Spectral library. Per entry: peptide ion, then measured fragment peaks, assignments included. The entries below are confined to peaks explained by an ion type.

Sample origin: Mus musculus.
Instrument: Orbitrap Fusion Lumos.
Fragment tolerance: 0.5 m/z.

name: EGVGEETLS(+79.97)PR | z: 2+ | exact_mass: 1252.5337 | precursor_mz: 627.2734
MZ|INTENSITY|ion
157.2|0.09|y1-H2O+
159.0|0.16|a2+
169.0|0.25|b2-H2O+
175.2|0.16|y1+
187.1|0.77|b2+
255.1|0.06|y2-NH3+
258.1|0.06|a3+
268.1|0.29|b3-H2O+
272.1|0.95|y2+
286.1|0.12|b3+
325.1|0.18|b4-H2O+
341.1|0.24|y3-H3PO4+
439.2|0.14|y3+
454.2|0.35|y4-H3PO4+ or b5-H2O+
552.3|0.06|y4+
555.3|0.59|y5-H3PO4+
556.3|0.15|y5-H3PO4+ M+1
653.2|0.13|y5+
684.3|0.51|y6-H3PO4+ or b7-H2O+
782.2|0.10|y6+
813.3|0.22|y7-H3PO4+
814.3|0.11|y7-H3PO4+ M+1
870.4|1.00|y8-H3PO4+
871.4|0.42|y8-H3PO4+ M+1
950.4|0.05|y8-H2O+
968.4|0.16|y8+
969.4|0.10|y8+ M+1
Certainty: almost certain

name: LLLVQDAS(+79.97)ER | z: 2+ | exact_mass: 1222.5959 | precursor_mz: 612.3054
MZ|INTENSITY|ion
199.2|1.00|a2+
227.1|0.84|b2+
304.1|0.24|y2+
340.1|0.27|b3+
421.3|0.26|b4-H2O+
444.1|0.66|y4-H3PO4+
471.2|0.42|y3+
549.3|0.28|b5-H2O+
559.2|0.26|y5-H3PO4+
687.2|0.45|y6-H3PO4+
899.3|0.71|y8-H3PO4+
900.2|0.31|y8-H3PO4+ M+1
Certainty: almost certain